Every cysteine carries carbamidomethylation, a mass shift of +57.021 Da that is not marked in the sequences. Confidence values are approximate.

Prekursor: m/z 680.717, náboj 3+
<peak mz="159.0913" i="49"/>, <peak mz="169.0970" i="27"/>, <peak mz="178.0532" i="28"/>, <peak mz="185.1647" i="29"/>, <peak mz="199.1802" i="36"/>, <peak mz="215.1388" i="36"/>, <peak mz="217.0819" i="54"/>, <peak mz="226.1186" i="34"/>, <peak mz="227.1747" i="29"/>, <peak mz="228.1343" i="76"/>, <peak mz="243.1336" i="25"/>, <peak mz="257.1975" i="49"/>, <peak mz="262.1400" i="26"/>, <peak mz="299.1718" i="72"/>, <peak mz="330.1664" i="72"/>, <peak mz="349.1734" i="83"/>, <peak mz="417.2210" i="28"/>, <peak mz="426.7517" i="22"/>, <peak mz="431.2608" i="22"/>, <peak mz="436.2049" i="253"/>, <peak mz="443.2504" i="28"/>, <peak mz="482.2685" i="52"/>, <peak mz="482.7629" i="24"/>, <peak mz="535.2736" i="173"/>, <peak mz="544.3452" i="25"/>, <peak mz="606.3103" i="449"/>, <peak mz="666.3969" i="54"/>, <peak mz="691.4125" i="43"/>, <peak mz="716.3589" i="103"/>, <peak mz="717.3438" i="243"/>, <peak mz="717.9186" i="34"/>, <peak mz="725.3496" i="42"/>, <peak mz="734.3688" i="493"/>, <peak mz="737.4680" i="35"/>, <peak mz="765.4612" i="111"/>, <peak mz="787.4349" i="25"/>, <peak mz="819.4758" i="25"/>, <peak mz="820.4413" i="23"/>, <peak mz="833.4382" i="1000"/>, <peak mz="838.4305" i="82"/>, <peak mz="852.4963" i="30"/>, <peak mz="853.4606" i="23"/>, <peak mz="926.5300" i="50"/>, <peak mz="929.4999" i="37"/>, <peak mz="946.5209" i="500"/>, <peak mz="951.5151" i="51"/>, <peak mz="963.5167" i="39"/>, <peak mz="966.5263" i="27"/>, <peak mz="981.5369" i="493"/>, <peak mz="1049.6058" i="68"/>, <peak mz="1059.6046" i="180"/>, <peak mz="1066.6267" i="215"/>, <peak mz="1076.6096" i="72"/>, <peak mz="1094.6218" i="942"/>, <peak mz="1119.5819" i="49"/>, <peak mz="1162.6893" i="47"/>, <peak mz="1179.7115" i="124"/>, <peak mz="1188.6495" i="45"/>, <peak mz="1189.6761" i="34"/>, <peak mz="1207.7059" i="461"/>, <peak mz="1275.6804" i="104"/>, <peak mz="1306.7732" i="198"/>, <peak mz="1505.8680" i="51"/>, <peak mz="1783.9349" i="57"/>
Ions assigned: 169.0970 internal PA; 199.1802 internal LI-CO; 215.1388 internal EL-CO; 217.0819 internal SE; 226.1186 internal PAG; 227.1747 internal LI; 228.1343 internal VQ; 243.1336 internal EL; 257.1975 b2; 262.1400 y2; 299.1718 internal VQA; 330.1664 internal SEL; 349.1734 y3; 417.2210 y8 2+; 426.7517 b9 2+; 436.2049 y4; 443.2504 internal SELI; 482.2685 b10-H2O 2+; 482.7629 b10-NH3 2+; 535.2736 y5; 606.3103 y6; 666.3969 b7; 716.3589 y7-H2O; 717.3438 y7-NH3; 717.9186 b14 2+; 734.3688 y7; 737.4680 a8; 765.4612 b8; 833.4382 y8; 852.4963 b9; 929.4999 y9-NH3; 946.5209 y9; 981.5369 b10; 1059.6046 y10; 1066.6267 a11; 1076.6096 b11-H2O; 1094.6218 b11; 1179.7115 a12; 1188.6495 y11; 1207.7059 b12; 1275.6804 y12; 1306.7732 b13; 1505.8680 b15; 1783.9349 y18
ID: KKPAGPSVSELIVQAVSSS[Formyl]K, probable; KKPAGPSVSELIVQAVSS[Formyl]SK, outside chance
These differ only in where the modification sits.
Mods: formylation on S19; Monoisotopic mass: 2039.1263 Da; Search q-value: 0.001; Protein: Histone H1.1 (H1-1, P43275); Residues: 35-54; Taxon: Mus musculus; Observed mass: 2039.129 Da; Stretches of unproven order: P3-S7, S19-K20

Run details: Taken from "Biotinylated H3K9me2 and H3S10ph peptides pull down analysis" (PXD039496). Sample organism: Mus musculus. Experimental condition: strain: EGFP-SSC cell line; material: spermatogonial stem cell lysate; treatment: H3K9me2 peptide bait; time: 48 h differentiation co-culture; extract: biotin-streptavidin peptide pull-down, on-bead digest. The proteins underwent trypsin digestion. Acquisition instrument: Orbitrap Fusion Lumos. Note that fragments of known charge are reported as if singly charged.